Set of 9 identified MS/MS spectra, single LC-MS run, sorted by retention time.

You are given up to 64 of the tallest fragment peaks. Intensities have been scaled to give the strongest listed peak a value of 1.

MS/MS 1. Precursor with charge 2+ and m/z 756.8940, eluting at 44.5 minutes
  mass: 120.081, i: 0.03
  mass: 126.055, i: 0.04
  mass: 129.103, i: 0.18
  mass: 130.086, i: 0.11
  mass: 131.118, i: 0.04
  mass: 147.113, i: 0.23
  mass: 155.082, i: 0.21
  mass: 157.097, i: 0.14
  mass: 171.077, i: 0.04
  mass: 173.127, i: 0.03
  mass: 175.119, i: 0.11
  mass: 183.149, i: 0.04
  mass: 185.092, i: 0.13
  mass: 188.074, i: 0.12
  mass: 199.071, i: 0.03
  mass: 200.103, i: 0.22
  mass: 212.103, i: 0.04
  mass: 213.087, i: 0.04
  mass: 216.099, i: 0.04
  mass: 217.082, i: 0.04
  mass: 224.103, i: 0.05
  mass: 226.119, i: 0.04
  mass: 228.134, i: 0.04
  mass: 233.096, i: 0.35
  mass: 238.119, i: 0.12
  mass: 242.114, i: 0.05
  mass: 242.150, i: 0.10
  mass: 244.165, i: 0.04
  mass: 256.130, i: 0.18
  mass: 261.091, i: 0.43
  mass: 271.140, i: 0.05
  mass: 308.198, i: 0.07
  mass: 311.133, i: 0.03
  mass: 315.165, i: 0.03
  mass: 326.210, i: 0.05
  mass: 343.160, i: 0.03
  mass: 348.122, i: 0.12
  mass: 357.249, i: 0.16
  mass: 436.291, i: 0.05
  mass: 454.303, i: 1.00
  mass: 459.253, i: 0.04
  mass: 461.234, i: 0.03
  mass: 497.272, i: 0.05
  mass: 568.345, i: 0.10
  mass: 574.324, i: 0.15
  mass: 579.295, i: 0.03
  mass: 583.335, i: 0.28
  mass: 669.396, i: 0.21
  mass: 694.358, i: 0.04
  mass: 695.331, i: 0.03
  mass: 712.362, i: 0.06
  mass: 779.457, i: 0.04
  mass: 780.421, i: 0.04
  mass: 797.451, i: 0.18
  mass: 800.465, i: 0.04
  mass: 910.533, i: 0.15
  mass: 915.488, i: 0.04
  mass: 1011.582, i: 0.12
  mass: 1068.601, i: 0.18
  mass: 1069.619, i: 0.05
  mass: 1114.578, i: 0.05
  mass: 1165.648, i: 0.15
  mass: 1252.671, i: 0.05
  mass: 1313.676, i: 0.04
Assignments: {"y1-18": 129.103, "y1-17": 130.086, "y1": 147.113, "internal PG": 155.082, "internal SP-28": 157.097, "internal SP": 185.092, "internal ES-18": 199.071, "internal NP": 212.103, "internal TN": 216.099, "internal ES": 217.082, "internal SPG-18": 224.103, "a2": 233.096, "internal PGT-18": 238.119, "internal SPG": 242.114, "internal LQ": 242.150, "internal PGT": 256.130, "b2": 261.091, "internal PPL": 308.198, "internal SPGT": 343.160, "b3": 348.122, "y3": 357.249, "y4-18": 436.291, "y4": 454.303, "internal PGTLQ": 497.272, "y5": 568.345, "y11-18^2": 574.324, "y11^2": 583.335, "y6": 669.396, "y7-17": 780.421, "y7": 797.451, "y8": 910.533, "y9": 1011.582, "y10": 1068.601, "y11": 1165.648, "y12": 1252.671}
Ranked matches:
  MESPGTLQTNPPLK - secure, 99%

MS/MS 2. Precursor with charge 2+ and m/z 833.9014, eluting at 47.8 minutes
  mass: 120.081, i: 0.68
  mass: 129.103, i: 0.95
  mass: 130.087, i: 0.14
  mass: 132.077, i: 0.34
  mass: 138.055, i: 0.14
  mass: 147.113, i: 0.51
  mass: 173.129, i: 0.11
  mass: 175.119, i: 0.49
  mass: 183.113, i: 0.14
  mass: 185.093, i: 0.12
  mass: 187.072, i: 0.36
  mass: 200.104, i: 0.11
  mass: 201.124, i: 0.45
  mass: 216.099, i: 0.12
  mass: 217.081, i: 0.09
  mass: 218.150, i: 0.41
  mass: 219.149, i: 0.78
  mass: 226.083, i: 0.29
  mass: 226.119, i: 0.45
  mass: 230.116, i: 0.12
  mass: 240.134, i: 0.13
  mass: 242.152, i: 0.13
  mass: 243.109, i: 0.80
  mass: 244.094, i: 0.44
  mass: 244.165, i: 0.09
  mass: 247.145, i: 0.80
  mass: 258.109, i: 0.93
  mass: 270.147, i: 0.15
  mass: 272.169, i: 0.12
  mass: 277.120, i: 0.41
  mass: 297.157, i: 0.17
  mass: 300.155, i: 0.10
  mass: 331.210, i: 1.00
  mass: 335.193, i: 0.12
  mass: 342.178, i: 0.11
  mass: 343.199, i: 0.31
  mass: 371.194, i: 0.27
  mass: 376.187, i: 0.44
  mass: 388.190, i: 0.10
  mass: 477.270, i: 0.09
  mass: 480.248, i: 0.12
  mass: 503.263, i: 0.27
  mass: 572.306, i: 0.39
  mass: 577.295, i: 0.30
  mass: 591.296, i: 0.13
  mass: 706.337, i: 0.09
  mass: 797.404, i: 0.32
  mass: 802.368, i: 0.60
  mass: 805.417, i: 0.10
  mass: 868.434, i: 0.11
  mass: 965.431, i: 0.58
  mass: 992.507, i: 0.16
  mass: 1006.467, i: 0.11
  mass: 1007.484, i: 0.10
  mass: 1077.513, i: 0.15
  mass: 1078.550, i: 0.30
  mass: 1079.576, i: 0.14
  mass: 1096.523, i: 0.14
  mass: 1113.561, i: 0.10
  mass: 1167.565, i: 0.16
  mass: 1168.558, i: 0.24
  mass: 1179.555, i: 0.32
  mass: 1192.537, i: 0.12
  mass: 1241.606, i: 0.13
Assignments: {"F immonium": 120.081, "y1-18": 129.103, "y1-17": 130.087, "y1": 147.113, "a2": 219.149, "b2": 247.145, "y3": 335.193, "b3": 376.187, "y5": 577.295, "y6": 706.337, "y10": 1077.513, "y11": 1192.537}
Ranked matches:
  VFEVDASNVENQTSK - secure, 99%

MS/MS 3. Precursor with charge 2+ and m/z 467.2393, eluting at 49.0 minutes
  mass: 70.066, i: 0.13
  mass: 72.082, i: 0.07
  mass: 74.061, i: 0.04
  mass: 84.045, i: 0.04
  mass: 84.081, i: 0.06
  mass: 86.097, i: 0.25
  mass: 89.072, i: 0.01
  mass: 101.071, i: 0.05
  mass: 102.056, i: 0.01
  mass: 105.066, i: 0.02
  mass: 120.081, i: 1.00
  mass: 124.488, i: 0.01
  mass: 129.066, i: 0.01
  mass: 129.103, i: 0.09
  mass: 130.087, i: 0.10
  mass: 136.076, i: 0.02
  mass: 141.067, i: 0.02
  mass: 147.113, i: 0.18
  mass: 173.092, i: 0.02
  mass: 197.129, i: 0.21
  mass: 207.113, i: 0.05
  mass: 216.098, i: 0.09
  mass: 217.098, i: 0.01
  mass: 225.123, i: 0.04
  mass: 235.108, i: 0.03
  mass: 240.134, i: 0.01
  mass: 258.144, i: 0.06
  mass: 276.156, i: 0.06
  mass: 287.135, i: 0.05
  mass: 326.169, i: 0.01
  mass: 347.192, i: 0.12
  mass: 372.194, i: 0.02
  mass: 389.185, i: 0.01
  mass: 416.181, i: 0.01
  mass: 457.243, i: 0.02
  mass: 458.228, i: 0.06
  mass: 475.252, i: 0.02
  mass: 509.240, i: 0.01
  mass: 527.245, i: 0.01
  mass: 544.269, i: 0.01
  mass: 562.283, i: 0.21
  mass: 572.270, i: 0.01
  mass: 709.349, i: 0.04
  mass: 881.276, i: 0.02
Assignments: {"a1": 84.045, "K-17 immonium": 84.081, "L/I immonium": 86.097, "Q immonium": 101.071, "E immonium": 102.056, "F immonium": 120.081, "y1-18": 129.103, "y1-17": 130.087, "y1": 147.113, "a2": 197.129, "b2-18": 207.113, "internal SQ": 216.098, "internal FS-18": 217.098, "b2": 225.123, "internal FS": 235.108, "y2-18": 258.144, "y2": 276.156, "internal SQA": 287.135, "y3": 347.192, "b3": 372.194, "internal SQAE": 416.181, "y4-18": 457.243, "parent-18^2": 458.228, "y4": 475.252, "y5-18": 544.269, "y5": 562.283, "y6": 709.349}
Ranked matches:
  [-17.0265]-QLFSQAEK - secure, 99%

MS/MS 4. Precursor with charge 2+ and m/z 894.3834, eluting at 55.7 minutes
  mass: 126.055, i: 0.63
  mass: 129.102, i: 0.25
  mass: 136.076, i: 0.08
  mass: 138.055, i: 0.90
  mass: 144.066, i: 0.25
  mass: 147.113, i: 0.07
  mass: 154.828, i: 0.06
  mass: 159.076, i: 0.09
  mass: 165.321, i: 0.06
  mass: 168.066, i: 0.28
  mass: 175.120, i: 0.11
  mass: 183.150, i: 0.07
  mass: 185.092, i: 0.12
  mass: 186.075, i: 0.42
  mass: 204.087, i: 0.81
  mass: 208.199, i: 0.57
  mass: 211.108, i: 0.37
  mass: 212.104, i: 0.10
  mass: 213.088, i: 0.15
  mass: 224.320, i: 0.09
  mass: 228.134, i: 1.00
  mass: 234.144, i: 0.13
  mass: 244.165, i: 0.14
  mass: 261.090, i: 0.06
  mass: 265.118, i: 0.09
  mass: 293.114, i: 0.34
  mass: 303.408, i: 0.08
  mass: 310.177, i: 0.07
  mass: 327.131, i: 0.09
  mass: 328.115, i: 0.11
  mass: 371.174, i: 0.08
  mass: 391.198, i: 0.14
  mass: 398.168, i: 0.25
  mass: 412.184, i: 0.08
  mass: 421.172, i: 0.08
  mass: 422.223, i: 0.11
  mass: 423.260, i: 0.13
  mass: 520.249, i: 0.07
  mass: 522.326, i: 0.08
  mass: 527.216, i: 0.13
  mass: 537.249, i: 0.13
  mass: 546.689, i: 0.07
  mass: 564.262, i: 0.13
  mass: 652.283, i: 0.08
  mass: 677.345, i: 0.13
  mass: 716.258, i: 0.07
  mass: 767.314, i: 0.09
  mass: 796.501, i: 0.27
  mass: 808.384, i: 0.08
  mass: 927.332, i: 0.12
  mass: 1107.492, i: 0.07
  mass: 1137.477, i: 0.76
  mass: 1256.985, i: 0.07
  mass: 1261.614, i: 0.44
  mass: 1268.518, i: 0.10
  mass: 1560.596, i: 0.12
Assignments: {"y1-18": 129.102, "Y immonium": 136.076, "y1": 147.113, "b2-17": 211.108, "b2": 228.134, "y2": 234.144, "internal PLC[+57.0215]": 371.174, "b3": 391.198, "internal QYE": 421.172, "y4": 422.223, "b4": 520.249, "y5": 537.249, "y6": 652.283, "internal PLC[+57.0215]DDD": 716.258, "y7": 767.314, "y8": 927.332, "y10": 1137.477, "y11": 1268.518, "y13": 1560.596}
Ranked matches:
  VQYEMPLC[+57.0215]DDDSTSK - secure, 99%

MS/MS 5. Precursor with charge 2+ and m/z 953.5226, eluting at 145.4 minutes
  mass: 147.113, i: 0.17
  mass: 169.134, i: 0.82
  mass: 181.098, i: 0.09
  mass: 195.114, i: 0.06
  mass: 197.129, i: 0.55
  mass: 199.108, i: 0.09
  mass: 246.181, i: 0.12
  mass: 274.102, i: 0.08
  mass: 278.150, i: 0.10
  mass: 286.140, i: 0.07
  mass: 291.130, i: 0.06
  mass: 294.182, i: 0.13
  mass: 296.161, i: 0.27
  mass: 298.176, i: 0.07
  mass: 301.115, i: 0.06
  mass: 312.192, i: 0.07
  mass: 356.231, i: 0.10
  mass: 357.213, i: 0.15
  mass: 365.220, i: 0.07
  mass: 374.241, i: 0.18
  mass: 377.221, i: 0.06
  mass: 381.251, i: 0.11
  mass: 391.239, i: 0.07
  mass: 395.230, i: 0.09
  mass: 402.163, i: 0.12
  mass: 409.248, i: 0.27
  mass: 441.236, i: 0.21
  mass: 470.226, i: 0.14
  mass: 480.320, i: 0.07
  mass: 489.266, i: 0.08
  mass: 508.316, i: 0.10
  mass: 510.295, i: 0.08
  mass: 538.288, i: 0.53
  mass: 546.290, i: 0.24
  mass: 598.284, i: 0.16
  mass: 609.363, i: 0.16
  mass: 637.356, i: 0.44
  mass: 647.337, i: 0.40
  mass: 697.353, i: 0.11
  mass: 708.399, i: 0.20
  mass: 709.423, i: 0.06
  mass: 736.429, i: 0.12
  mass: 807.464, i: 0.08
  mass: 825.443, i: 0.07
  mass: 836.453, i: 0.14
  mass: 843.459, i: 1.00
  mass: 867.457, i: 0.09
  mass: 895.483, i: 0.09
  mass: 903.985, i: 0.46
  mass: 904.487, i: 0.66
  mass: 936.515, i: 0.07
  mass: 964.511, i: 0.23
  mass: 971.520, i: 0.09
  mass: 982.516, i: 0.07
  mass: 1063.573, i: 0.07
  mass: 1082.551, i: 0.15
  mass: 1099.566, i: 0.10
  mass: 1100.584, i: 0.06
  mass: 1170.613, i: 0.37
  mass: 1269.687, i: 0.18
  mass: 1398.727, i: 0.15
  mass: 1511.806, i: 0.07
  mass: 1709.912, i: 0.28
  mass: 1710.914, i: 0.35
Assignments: {"y1": 147.113, "a2": 169.134, "internal PT-18": 181.098, "internal PP": 195.114, "b2": 197.129, "internal PT": 199.108, "y2": 246.181, "internal TGD": 274.102, "internal PPT-18": 278.150, "b3": 294.182, "internal PPT": 296.161, "internal PVT": 298.176, "internal GDQ": 301.115, "internal PTL": 312.192, "y3-18": 356.231, "y3-17": 357.213, "y3": 374.241, "b4-18": 377.221, "b4": 395.230, "internal TGDQ": 402.163, "internal PPTL": 409.248, "internal PTLE": 441.236, "internal PVTGD": 470.226, "a5": 480.320, "y4": 489.266, "b5": 508.316, "internal PPTLE": 538.288, "y5": 546.290, "internal PVTGDQ": 598.284, "a6": 609.363, "b6": 637.356, "y6": 647.337, "b7": 736.429, "b8": 807.464, "y8-18": 825.443, "y8": 843.459, "y17^2": 903.985, "y17^2+i": 904.487, "y9": 971.520, "b10": 1063.573, "y10-17": 1082.551, "y11": 1170.613, "y12": 1269.687, "y13": 1398.727, "y14": 1511.806, "y16": 1709.912, "y16+i": 1710.914}
Ranked matches:
  VPPTLEVAQQPVTGDQVK - secure, 99%

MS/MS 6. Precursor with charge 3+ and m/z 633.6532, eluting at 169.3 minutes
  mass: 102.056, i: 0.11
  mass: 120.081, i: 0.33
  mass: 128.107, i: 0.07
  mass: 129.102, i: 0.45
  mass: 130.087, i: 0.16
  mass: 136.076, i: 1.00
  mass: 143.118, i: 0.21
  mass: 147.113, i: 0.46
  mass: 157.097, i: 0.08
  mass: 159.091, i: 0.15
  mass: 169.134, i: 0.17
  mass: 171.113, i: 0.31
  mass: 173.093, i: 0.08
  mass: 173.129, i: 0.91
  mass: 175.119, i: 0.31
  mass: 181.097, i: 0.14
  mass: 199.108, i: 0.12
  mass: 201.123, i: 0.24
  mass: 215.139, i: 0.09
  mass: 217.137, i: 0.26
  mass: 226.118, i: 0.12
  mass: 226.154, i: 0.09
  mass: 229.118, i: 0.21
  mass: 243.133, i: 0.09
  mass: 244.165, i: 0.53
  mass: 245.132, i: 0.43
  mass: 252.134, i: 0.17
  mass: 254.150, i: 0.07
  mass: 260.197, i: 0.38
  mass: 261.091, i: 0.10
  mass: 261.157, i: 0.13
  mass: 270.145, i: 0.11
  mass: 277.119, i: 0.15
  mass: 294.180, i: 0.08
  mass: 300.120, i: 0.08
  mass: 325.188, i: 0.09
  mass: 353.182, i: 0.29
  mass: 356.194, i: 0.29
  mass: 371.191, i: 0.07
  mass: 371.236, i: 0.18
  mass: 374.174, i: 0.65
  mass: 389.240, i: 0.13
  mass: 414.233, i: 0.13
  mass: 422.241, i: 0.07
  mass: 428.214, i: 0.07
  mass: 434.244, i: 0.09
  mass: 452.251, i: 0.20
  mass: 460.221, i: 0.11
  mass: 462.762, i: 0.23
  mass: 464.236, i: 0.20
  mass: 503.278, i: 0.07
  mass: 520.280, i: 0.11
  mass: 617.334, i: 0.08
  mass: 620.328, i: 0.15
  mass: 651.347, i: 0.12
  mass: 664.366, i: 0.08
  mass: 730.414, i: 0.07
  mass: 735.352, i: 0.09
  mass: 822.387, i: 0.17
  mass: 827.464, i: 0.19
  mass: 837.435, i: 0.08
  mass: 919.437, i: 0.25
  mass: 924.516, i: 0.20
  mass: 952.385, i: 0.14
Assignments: {"E immonium": 102.056, "F immonium": 120.081, "y1-18": 129.102, "y1-17": 130.087, "Y immonium": 136.076, "y1": 147.113, "a2": 173.129, "b2": 201.123, "internal PTA-18": 252.134, "internal PTA": 270.145, "internal PSD": 300.120, "internal PTAT": 371.191, "b5-18": 452.251, "y9^2": 460.221, "y4": 464.236, "internal PTATVF": 617.334, "y6": 620.328, "y7": 735.352, "y8": 822.387, "y9": 919.437}
Ranked matches:
  SIPTATVFYPSDGVSTEK - probable, 90%

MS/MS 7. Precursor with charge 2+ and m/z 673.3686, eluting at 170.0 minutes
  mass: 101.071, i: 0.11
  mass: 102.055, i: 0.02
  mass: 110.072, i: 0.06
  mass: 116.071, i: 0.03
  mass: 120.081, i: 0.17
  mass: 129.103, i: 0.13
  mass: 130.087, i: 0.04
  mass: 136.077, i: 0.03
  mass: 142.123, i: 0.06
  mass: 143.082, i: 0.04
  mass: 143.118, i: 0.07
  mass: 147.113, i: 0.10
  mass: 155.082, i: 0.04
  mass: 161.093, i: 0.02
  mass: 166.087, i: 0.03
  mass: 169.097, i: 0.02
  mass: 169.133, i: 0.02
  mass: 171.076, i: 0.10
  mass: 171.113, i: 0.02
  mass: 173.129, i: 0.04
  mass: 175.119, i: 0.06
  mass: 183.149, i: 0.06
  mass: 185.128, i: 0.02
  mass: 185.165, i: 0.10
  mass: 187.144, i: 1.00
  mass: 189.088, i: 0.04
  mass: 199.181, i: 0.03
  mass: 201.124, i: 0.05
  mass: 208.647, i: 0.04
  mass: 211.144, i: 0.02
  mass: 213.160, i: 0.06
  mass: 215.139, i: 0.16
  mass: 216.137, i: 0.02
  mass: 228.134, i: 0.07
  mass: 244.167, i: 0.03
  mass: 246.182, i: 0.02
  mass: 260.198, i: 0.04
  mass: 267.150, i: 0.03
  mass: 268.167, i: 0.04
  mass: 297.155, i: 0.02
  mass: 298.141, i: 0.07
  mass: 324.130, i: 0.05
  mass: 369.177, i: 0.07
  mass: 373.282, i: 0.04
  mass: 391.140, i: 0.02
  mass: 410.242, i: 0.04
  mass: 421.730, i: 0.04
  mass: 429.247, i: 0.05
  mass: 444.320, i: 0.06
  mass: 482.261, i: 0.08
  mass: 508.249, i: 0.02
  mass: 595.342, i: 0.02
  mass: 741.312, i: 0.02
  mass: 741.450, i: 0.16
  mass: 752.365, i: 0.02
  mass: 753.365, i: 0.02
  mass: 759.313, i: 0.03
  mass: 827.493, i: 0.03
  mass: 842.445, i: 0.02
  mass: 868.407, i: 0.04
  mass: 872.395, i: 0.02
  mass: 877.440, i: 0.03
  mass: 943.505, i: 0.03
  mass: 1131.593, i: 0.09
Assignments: {"E immonium": 102.055, "y1-18": 129.103, "y1-17": 130.087, "y1": 147.113, "internal ST-28": 161.093, "internal PA": 169.097, "internal ST-18": 171.076, "internal IS-28": 173.129, "internal AL": 185.128, "a2": 187.144, "internal ST": 189.088, "internal IS": 201.124, "b2": 215.139, "y2": 260.198, "internal PAE": 298.141, "internal PAEA": 369.177, "y3": 373.282, "y4": 444.320, "internal PAEAL": 482.261, "y7": 741.450, "y9": 943.505, "y11": 1131.593}
Ranked matches:
  TISTSDPAEALIK - secure, 99%

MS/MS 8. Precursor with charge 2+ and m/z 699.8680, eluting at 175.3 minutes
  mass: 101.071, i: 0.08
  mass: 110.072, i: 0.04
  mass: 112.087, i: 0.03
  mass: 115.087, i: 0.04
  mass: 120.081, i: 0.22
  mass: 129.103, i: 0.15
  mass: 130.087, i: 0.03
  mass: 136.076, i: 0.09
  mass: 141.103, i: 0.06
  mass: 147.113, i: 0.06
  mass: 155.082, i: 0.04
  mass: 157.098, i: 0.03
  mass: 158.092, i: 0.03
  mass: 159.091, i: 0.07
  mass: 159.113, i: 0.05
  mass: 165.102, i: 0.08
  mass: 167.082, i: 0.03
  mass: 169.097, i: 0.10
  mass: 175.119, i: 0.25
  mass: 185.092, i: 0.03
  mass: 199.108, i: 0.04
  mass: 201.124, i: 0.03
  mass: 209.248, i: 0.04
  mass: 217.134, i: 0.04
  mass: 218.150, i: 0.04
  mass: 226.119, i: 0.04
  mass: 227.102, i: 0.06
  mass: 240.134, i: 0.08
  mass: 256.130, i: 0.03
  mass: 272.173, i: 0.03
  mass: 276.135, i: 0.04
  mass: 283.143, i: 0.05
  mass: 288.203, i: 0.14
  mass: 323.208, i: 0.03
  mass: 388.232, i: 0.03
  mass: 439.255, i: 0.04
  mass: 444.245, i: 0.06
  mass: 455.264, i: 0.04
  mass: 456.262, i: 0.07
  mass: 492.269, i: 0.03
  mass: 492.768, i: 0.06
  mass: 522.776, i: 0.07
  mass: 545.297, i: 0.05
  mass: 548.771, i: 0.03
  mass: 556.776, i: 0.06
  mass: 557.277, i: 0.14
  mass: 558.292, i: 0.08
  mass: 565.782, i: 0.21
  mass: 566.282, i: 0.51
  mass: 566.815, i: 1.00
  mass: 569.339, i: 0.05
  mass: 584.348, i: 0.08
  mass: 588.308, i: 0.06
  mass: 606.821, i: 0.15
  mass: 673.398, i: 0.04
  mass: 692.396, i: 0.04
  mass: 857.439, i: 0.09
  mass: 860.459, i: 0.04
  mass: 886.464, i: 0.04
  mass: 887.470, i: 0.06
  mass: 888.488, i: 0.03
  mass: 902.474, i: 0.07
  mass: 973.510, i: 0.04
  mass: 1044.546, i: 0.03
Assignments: {"R-17 immonium": 112.087, "y1-17": 158.092, "a2": 159.113, "b2-18": 169.097, "y1": 175.119, "y11^2": 522.776, "y12^2": 558.292, "y13^2": 606.821, "y6": 673.398, "y9": 902.474, "y10": 973.510, "y11": 1044.546}
Ranked matches:
  SVPAAAGGDKEAVAR - secure, 99%

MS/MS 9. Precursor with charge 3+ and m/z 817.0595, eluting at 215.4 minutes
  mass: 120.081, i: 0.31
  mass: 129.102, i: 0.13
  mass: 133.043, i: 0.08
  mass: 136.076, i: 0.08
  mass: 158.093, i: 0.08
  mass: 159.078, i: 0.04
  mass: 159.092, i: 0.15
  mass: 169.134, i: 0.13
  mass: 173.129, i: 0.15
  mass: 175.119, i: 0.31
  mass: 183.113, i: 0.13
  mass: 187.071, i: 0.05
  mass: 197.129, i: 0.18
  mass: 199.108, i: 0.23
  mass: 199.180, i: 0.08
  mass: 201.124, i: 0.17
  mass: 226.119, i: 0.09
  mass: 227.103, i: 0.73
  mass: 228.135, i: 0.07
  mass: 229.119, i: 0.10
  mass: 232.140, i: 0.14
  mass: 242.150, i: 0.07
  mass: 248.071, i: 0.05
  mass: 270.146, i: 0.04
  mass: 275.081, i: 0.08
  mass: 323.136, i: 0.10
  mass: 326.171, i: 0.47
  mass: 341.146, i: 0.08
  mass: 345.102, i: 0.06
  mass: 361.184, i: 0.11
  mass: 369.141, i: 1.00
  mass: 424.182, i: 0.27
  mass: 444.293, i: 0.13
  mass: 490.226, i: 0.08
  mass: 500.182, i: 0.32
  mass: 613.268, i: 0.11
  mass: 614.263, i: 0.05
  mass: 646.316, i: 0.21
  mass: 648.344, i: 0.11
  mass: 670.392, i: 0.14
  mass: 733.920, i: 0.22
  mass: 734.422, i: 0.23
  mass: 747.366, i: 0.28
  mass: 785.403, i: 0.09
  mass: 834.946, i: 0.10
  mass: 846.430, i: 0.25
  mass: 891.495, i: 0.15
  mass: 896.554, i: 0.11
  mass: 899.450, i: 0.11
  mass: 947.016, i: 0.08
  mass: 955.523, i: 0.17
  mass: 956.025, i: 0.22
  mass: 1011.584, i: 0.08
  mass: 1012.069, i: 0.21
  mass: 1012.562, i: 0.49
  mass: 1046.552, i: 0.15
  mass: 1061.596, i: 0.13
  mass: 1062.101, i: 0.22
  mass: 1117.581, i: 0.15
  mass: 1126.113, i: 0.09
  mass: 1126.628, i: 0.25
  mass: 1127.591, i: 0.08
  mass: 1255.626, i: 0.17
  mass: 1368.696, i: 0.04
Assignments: {"F immonium": 120.081, "C(cam) immonium": 133.043, "y1-17": 158.093, "a2": 173.129, "y1": 175.119, "b2-18": 183.113, "b2": 201.124, "b3-18": 270.146, "y5": 648.344, "y6": 785.403, "y7": 899.450, "y10": 1255.626, "y11": 1368.696}
Ranked matches:
  LSSC[+57.0215]NLFTSAINELNHC[+57.0215]LSLR - probable, 90%

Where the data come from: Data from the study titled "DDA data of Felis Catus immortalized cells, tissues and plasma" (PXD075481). The biological material was derived from Felis catus. Resource study building a PeptideAtlas of the domestic cat proteome from immortalized feline cell lines, several tissues and serum using DDA proteomics. Tissues come from a single healthy cat, acquired as technical replicate runs; the aim is identification coverage, not comparison between groups. Tissue homogenized in 8 M urea, reduced (TCEP), alkylated (iodoacetamide), trypsin digested, C18 cleaned; nanoLC DDA on Q Exactive HF, mostly 4 h gradients, three replicate runs per tissue. Recorded for this sample: material: brain tissue; health: healthy. The digestion used trypsin. Which instrument and fragmentation? Q Exactive HF and HCD.